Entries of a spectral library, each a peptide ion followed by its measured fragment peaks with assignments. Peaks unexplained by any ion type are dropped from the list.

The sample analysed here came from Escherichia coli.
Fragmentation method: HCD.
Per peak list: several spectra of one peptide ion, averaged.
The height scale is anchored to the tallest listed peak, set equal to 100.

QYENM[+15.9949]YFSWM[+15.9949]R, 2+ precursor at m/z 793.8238
136.076 39 immonium Y
159.092 21 immonium W
175.119 69 y1
244.092 20 internal EN
264.134 71 a2
274.120 29 b2-18
275.102 26 b2-17
292.130 23 b2
403.162 20 b3-18
508.231 24 y3
531.266 65 y4-64
595.267 100 y4
665.224 82 b5-17
678.334 67 y5-64
742.334 84 y5
841.399 65 y6-64
905.392 69 y6
1102.477 32 y8-64
1231.520 40 y9-64
Confidence in the match: firm

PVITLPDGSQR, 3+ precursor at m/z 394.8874
84.045 5 immonium Q-17
86.097 100 immonium L/I
101.072 4 immonium Q
112.088 2 immonium R-17
158.094 3 y1-17
169.134 40 a2
175.120 17 y1
183.150 6 internal LP-28
185.093 7 internal PD-28
197.129 45 b2
211.145 5 internal LP
213.088 12 internal PD
303.180 4 y2
310.214 19 b3
321.156 8 y6-18(2+)
330.160 21 y6(2+)
383.270 3 a4
390.212 4 y3
393.251 27 b4-18
411.262 18 b4
447.233 43 y4
496.353 3 a5
506.337 6 b5-18
524.348 3 b5
544.250 8 y5-18
545.245 3 y5-18 iso1
562.260 38 y5
641.302 7 y6-18
659.313 14 y6
Confidence in the match: firm

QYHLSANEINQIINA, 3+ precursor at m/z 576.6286
136.076 100 immonium Y
186.088 43 y2-18
187.072 94 y2-17
204.099 100 y2
300.157 17 y3-17
317.183 14 y3
412.164 20 b3-17
429.190 26 b3
463.214 21 b8-18(2+)
463.708 21 b8-17(2+)
472.219 33 b8(2+)
524.261 11 b4-18
525.248 16 b4-17
542.273 19 b4
585.782 13 b10(2+)
612.281 15 b5-17
629.305 13 b5
682.332 14 b6-18
700.344 16 b6
797.364 19 b7-17
814.386 22 b7
925.421 23 b8-18
926.406 46 b8-17
943.430 100 b8
1038.504 14 b9-18
1039.492 21 b9-17
1056.512 38 b9
1170.552 16 b10
Confidence in the match: firm

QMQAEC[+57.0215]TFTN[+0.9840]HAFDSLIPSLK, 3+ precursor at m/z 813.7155
185.091 5 internal PS
232.112 12 a2
242.096 8 b2-18
243.080 11 b2-17
260.106 12 b2
260.197 9 y2
329.146 4 internal QAE
347.230 6 y3
370.154 6 b3-18
371.138 44 b3-17
388.164 6 b3
426.271 8 y4-18
442.176 13 b4-17
444.282 100 y4
557.367 7 y5
570.233 4 b5-18
571.217 5 b5-17
614.341 6 y11(2+)
666.260 7 b11-18(2+)
671.856 4 y12(2+)
701.780 4 b12-18(2+)
722.380 6 y13(2+)
757.485 8 y7
795.914 5 y14(2+)
807.713 9 parent-18(3+)
832.828 4 b14-18(2+)
846.440 5 y15(2+)
872.513 7 y8
876.342 5 b15-18(2+)
926.455 8 y16(2+)
981.968 3 y17-18(2+)
990.974 5 y17(2+)
1019.578 13 y9
1026.494 7 y18(2+)
1082.012 5 y19-17(2+)
1090.622 16 y10
1194.452 3 b10-18
1227.676 5 y11
1342.703 8 y12
1443.751 5 y13
Confidence in the match: firm

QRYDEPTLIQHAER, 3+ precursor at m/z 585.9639
136.076 12 immonium Y
158.092 5 y1-17
171.113 14 internal PT-28
175.119 54 y1
181.097 14 internal PT-18
199.108 13 internal PT
201.087 4 internal AE
209.092 7 internal EP-18
209.103 9 internal HA
227.102 10 internal EP
242.150 5 internal IQ
256.632 14 y4(2+)
268.140 5 b2-17
285.167 4 b2
304.161 12 y2
311.656 10 y5-18(2+)
312.149 12 y5-17(2+)
375.198 45 y3
395.180 7 b6(2+)
436.698 10 b7-18(2+)
445.703 7 b7(2+)
495.231 7 y4-17
512.257 87 y4
546.231 5 b4-17
563.257 36 b4
622.305 13 y5-18
623.288 26 y5-17
640.316 100 y5
664.305 8 a5
674.288 5 b5-18
675.273 7 b5-17
692.299 75 b5
753.399 72 y6
862.404 8 a7
866.484 28 y7
872.389 42 b7-18
890.400 46 b7
967.531 12 y8
975.488 20 a8
985.472 5 b8-18
1003.484 42 b8
1088.571 8 a9
1116.567 9 b9
1244.626 7 b10
Confidence in the match: firm